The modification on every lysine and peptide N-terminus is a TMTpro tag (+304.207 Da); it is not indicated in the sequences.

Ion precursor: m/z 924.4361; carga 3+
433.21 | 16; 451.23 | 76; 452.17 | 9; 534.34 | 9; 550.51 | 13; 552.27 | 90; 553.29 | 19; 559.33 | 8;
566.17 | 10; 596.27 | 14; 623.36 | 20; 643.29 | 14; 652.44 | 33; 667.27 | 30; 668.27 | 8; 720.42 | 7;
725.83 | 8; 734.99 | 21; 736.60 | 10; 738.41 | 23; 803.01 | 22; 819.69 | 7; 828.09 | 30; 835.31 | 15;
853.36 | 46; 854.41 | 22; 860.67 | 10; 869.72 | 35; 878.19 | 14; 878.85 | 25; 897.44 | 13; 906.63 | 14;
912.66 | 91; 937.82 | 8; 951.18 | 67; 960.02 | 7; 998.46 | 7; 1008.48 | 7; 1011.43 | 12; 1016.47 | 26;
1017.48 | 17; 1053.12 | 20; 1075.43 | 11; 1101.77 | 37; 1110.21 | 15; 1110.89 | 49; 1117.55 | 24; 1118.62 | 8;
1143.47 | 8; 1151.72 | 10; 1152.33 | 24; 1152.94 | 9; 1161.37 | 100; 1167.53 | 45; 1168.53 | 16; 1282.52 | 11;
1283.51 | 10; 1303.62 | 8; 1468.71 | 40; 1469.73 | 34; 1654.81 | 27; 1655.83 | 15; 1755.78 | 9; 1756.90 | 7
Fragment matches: y1 +K 451.23 | y2 +T 552.27 | y3 +A 623.36 | y4 +D 738.41 | y5 +D 853.36 | y6 +Y 1016.47 | y7 +T 1117.55 | y7++ 559.33 | y8 +W 1303.62 | y8++ 652.44 | y11++ +DGE 803.01 | y14++ +NGV 937.82 | y16++ +N[Deamidated]D 1053.12 | b1 +Q 433.21 | b2 +Y 596.27 | b3 +A 667.27 | b5 +N[Deamidated]D 897.44 | b6 +N 1011.43 | b8 +GV 1167.53 | b9 +D 1282.52 | b11 +GE 1468.71 | b11++ 734.99 | b12 +W 1654.81 | b12++ 828.09 | b13 +T 1755.78 | b13++ 878.85 | b14++ +Y 960.02 | b16++ +DD 1075.43 | b17++ +A 1110.89 | b18++ +T 1161.37 | y2-H2O 534.34 | y4-H2O 720.42 | y6-H2O 998.46 | b11-H2O++ 725.83 | b13-H2O++ 869.72 | b14-H2O++ 951.18 | b15-H2O++ 1008.48 | b17-H2O++ 1101.77 | y1 isotope 452.17 | y2 isotope 553.29 | b3 isotope 668.27 | y5 isotope 854.41 | y7 isotope 1118.62 | b8 isotope 1168.53 | b9 isotope 1283.51 | b11 isotope 1469.73 | b12 isotope 1655.83 | b13 isotope 1756.90
Likeliest peptide: QYAN[Deamidated]DNGVDGEWTYDDATK
Probability correct: 0.50
Close rivals: QYANDN[Deamidated]GVDGEWTYDDATK - 0.30; Q[Deamidated]YANDNGVDGEWTYDDATK - 0.15
Positional isomers that this scan does not fully resolve.
Protein match: Immunoglobulin G-binding protein G (spg, P06654) | Observed mass: 2770.286 Da

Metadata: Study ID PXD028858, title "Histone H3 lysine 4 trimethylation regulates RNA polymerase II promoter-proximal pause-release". Organism(s): Mus musculus. Recorded for this sample: strain: E14 embryonic stem cells, DPY30-mAID; material: cells; extract: immunoprecipitate; mixed conditions: vehicle (DMSO) 0 h and auxin 8 h; anti-RNA polymerase II and IgG control pull-downs. Enzyme used for proteolysis: trypsin. The measurements used Orbitrap Fusion Lumos as the mass spectrometer and CID for fragmentation. Fragments were measured at unit resolution, so match them within 0.5 m/z.